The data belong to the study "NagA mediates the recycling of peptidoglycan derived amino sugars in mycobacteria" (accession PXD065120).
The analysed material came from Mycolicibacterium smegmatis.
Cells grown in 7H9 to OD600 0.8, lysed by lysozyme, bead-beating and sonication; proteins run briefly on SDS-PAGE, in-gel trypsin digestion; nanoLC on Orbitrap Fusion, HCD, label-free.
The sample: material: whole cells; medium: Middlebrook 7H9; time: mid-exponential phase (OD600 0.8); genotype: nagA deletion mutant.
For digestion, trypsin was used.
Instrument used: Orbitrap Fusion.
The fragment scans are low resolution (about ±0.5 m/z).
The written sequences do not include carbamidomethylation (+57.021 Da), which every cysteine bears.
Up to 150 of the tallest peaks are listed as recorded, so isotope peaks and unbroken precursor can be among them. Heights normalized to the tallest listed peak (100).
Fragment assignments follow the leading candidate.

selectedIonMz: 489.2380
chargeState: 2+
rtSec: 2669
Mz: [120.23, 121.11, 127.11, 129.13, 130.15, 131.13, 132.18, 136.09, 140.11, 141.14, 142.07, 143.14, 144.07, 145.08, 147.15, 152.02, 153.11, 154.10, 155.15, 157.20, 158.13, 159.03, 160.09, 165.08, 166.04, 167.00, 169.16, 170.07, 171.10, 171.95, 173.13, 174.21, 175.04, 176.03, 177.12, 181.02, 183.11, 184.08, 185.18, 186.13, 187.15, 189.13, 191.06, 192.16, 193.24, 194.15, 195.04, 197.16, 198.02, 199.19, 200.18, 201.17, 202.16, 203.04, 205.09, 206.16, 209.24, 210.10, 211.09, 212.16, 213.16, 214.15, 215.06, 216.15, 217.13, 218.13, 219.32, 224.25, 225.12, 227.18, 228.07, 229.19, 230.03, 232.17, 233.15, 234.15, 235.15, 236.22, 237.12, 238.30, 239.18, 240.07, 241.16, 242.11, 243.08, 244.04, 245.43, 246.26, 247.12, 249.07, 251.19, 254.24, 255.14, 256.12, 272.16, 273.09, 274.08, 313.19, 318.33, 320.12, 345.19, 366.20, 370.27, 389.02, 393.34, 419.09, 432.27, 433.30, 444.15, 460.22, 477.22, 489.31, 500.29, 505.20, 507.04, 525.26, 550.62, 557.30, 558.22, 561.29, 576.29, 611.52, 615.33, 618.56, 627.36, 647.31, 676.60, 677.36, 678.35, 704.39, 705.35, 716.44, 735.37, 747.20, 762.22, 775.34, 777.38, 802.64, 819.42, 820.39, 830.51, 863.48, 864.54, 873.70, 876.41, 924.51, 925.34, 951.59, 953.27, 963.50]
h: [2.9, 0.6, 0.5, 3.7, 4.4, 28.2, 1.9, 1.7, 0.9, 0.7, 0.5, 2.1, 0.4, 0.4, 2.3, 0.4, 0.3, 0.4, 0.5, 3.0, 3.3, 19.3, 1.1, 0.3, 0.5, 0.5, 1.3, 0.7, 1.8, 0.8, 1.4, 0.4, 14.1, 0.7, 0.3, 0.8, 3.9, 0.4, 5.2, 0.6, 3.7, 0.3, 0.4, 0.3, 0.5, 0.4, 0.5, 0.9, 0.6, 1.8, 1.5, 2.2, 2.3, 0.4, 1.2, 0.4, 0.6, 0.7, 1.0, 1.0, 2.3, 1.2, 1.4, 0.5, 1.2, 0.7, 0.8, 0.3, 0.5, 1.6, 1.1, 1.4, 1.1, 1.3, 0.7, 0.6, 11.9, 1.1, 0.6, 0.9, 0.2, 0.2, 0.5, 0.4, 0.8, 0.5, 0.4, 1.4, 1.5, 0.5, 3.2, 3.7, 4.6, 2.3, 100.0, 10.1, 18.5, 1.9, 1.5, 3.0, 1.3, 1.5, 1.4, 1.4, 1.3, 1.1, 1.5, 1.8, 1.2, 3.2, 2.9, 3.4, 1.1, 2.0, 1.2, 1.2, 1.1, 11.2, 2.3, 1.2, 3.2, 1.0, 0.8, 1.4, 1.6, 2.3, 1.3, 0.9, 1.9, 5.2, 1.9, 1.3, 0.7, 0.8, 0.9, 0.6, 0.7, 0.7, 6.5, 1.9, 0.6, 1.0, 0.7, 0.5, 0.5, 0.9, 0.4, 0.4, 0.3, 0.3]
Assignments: y1 +R 175.04; y2 +P 272.16; y5 +GLD 557.30; y6 +F 704.39; y7 +D 819.42; b2 +SA 159.03; b3 +D 274.08; y1-H2O 157.20; y1-NH3 158.13; y2-H2O 254.24; y2-NH3 255.14; b5-H2O 460.22; a2 131.13; y5 iso1 558.22; y6 iso1 705.35; y7 iso1 820.39
Top hit: SADFGLDPR
Est. probability: 99%
Modified residues: none
Calculated monoisotopic mass: 976.4614 Da
Mass error: +0.0 ppm
Backbone bonds with an ion: 5 of 8
Protein: Acyl-coenzyme A thioesterase THEM4 (MSMEG_0760, A0QQH8)
Residues: 2-10
Taxon: Mycolicibacterium smegmatis